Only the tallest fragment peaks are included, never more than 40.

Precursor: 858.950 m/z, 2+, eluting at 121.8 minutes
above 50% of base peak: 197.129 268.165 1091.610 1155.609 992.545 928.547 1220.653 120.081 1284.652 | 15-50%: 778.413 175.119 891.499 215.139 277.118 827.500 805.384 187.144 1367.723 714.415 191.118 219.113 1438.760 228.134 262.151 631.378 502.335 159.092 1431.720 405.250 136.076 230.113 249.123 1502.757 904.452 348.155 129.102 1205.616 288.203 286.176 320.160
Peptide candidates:
1. LTAFEYTIM(ox)ETLIR, firm, 99%
PTMs: oxidation on M9; Molecular formula: C78H125N17O24S; Calculated mass: 1715.8804 Da; Intensity explained: 87%; Bonds covered: 11 of 13; Measured neutral mass: 1715.885 Da; Order not fixed by the main ion series: L1-T2, T11-L12
Assignments: 120.08 -> imm F, 136.08 -> imm Y, 175.12 -> y1, 187.14 -> a2, 191.12 -> internal-AF-CO, 197.13 -> b2-H2O, 215.14 -> b2, 219.11 -> internal-AF, 249.12 -> internal-FE-CO, 268.17 -> b3-H2O, 277.12 -> internal-FE, 286.18 -> b3, 288.20 -> y2, 320.16 -> internal-TAF, 348.16 -> internal-AFE, 502.34 -> y4, 631.38 -> y5, 714.42 -> y6-CH4SO, 778.41 -> y6, 827.50 -> y7-CH4SO, 891.50 -> y7, 928.55 -> y8-CH4SO, 992.55 -> y8, 1091.61 -> y9-CH4SO, 1155.61 -> y9, 1220.65 -> y10-CH4SO, 1284.65 -> y10, 1367.72 -> y11-CH4SO, 1431.72 -> y11, 1438.76 -> y12-CH4SO, 1502.76 -> y12

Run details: The proteins were cleaved with trypsin. Measured on Q Exactive HF (HCD).